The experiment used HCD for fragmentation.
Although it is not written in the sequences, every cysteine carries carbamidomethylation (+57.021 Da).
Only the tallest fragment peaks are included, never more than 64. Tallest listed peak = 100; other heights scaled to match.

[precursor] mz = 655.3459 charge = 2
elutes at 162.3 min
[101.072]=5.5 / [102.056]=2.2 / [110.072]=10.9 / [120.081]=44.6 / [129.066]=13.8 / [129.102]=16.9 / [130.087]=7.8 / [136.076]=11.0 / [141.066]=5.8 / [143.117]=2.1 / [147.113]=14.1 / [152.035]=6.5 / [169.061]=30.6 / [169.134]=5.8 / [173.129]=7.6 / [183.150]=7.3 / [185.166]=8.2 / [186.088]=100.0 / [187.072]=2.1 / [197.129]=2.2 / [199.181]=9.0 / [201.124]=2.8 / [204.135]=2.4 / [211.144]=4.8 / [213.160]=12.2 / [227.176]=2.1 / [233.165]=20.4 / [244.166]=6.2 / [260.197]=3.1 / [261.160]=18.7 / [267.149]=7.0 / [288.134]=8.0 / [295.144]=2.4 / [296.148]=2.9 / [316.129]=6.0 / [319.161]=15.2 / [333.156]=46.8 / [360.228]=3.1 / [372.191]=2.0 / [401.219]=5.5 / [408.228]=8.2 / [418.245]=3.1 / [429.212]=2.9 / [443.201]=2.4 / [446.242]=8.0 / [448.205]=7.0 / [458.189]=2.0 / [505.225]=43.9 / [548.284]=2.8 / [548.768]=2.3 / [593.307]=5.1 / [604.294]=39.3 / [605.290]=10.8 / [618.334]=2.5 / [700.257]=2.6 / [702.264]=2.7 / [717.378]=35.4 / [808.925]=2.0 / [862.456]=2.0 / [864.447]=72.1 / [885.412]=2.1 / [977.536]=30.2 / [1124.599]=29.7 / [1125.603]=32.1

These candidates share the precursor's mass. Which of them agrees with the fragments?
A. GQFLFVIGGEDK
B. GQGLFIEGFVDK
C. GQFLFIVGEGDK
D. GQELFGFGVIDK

(C)
Tally of matched b and y ions: 11 for A, 3 for B, 13 for C and 3 for D.

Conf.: 0.99
Marked peaks: Q immonium 101.072; E immonium 102.056; F immonium 120.081; y(1)-H2O 129.102; y(1)-NH3 130.087; y(1) 147.113; b(2)-NH3 169.061; int(IV-CO) 185.166; b(2) 186.088; int(GE) 187.072; int(IV) 213.160; int(FL-CO) 233.165; int(FL) 261.160; b(3)-NH3 316.129; y(3) 319.161; b(3) 333.156; int(FIV) 360.228; int(FLF) 408.228; a(4) 418.245; b(4)-NH3 429.212; b(4) 446.242; y(4) 448.205; y(5) 505.225; b(5) 593.307; y(6) 604.294; y(7) 717.378; y(8) 864.447; y(9) 977.536; y(10) 1124.599; y(10) M+1 1125.603